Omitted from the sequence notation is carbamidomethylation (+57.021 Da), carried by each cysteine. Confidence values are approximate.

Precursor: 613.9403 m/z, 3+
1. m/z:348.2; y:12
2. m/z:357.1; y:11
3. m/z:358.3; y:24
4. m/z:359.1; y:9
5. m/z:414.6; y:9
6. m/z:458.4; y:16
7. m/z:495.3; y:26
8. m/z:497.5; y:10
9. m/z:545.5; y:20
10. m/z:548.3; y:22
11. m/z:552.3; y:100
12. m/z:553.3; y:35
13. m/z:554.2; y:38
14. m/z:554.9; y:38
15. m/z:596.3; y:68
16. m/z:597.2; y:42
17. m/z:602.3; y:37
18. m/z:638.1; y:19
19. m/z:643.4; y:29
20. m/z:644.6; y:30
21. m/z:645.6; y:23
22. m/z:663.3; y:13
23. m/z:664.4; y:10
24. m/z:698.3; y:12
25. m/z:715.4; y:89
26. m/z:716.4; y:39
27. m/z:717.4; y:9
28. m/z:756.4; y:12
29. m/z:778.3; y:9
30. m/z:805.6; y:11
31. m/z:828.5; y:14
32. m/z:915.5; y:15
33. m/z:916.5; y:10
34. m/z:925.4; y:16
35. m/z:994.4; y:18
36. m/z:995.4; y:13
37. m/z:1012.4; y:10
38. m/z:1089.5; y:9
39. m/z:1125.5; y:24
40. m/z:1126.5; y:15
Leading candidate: ETN[Deamidated]GYDPFSIYGFSNK (confidence 0.90)
Modified residues: deamidation on N3
Chemical formula: C84H114N18O29
Precursor error: -0.5 ppm
Explained intensity: 65%
Cleavages seen: 9 of 15
Source protein: SWI/SNF chromatin-remodeling complex subunit SNF5 (SNF5, P18480)
Protein positions: 356-371
Measured neutral mass: 1838.799 Da
Order not fixed by the main ion series: E1-T2, N3-Y5, D6-P7, S14-K16
Peak labels:
- y3, 348.2
- y6++, 358.3
- y8++, 458.4
- y4, 495.3
- b5-H2O, 548.3
- y5, 552.3
- y5 isotope, 553.3
- b10-H2O++, 554.2
- y11++, 638.1
- b11++, 644.6
- b6-H2O, 663.3
- y6-NH3, 698.3
- y6, 715.4
- y6 isotope, 716.4
- b7, 778.3
- y14++, 805.6
- y7, 828.5
- y8, 915.5
- y8 isotope, 916.5
- b8, 925.4
- b9-H2O, 994.4
- b9-H2O isotope, 995.4
- b9, 1012.4
- b10, 1125.5
- b10 isotope, 1126.5

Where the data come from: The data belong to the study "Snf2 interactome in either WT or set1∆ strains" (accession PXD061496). The analysed material came from Saccharomyces cerevisiae. Recorded for this sample: material: Snf2-GFP affinity purification; extract: GFP nanobody pull-down, in-gel trypsin digest. Protein digestion was performed with trypsin. Measurements were performed with Orbitrap Fusion as the instrument. Fragment tolerance: 0.5 m/z.